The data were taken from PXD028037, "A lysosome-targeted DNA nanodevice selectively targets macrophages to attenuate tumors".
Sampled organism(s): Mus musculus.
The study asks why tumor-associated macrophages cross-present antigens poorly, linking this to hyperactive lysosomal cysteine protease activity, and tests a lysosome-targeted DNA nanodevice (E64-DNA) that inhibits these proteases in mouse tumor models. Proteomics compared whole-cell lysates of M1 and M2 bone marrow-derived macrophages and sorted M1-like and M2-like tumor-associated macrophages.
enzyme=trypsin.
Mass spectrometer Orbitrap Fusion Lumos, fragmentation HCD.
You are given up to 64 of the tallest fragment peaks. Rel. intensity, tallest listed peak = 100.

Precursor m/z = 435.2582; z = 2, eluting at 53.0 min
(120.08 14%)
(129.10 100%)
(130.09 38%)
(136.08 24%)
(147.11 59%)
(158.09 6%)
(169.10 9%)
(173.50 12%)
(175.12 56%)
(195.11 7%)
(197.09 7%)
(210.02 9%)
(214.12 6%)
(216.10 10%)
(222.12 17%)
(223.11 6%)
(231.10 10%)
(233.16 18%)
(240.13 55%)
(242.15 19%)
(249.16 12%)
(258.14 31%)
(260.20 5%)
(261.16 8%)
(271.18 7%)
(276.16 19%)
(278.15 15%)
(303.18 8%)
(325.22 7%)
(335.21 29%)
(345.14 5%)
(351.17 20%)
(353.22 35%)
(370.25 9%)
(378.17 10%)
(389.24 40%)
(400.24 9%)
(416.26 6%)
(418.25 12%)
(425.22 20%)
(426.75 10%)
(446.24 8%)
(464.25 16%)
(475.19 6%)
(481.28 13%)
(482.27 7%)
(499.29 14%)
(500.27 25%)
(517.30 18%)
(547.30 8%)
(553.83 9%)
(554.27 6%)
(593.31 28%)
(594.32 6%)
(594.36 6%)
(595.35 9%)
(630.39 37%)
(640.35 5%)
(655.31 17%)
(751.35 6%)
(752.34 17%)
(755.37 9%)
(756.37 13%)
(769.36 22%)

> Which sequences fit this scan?
1. [-17.0265]-QKLQLEK	99%

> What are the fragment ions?
147.11: y1 +K | 276.16: y2 +E | 389.24: y3 +L | 517.30: y4 +Q | 630.39: y5 +L | 240.13: b2 +[-17.0265]-QK | 353.22: b3 +L | 481.28: b4 +Q | 594.36: b5 +L | 129.10: y1-H2O | 130.09: y1-NH3 | 258.14: y2-H2O | 499.29: y4-H2O | 500.27: y4-NH3 | 222.12: b2-H2O | 223.11: b2-NH3 | 335.21: b3-H2O | 464.25: b4-NH3 | 325.22: a3 | 426.75: precursor-NH3²⁺ | 242.15: internal LQ | 370.25: internal KLQ
Another precursor seems to contribute: VNTEFMK, 2+, precursor 434.72. Ions: 214.12: b2 | 278.15: y2 | 425.22: y3 | 554.27: y4 | 655.31: y5 | 769.36: y6